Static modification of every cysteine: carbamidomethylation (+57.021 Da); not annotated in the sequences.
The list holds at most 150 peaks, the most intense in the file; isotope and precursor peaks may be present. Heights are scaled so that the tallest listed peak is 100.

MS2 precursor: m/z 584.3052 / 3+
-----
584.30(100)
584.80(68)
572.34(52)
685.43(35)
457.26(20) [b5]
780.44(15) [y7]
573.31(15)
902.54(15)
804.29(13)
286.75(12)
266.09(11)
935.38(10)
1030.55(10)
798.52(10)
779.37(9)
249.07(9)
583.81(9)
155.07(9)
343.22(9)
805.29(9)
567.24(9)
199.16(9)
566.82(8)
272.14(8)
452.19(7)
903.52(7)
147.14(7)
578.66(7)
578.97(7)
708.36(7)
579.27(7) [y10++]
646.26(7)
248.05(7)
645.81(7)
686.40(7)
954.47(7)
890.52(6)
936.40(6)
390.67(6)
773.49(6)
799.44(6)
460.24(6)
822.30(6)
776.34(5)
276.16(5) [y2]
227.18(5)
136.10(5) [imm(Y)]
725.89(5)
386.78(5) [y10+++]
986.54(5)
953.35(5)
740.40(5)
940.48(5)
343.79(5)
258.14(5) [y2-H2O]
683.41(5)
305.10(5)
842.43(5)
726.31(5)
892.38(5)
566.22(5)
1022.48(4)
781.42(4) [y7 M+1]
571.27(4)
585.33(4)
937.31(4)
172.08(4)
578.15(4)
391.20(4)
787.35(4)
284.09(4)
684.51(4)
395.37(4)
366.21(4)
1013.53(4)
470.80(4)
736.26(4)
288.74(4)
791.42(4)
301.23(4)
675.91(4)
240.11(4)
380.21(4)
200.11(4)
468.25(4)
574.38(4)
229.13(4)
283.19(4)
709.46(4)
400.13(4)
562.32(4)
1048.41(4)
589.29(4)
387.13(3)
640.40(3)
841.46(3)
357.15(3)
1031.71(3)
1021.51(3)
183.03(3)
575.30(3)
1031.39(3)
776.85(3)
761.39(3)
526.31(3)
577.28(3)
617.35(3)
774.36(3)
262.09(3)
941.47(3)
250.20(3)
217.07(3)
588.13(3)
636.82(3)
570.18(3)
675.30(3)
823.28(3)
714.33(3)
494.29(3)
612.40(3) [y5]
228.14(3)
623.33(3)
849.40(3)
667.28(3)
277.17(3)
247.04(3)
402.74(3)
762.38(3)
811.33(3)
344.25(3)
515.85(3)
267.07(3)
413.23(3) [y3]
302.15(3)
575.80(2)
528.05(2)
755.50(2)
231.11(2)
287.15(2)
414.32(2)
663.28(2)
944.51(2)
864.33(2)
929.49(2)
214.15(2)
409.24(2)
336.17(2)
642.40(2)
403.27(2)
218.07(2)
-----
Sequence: QLSGAHLTYPAAQHTR [about even]
Precursor neutral mass: 1749.894 Da

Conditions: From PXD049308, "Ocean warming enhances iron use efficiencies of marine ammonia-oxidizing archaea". Source organism: Nitrosopumilus maritimus SCM1. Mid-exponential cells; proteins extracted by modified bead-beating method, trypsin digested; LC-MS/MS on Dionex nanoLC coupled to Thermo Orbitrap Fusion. Recorded for this sample: strain: SCM1; material: whole cells; medium: trace metal clean medium with 1 mM ammonia. Proteins were proteolysed with trypsin. The instrument used was Orbitrap Fusion. Low-resolution MS/MS; allow 0.5 m/z on fragment masses.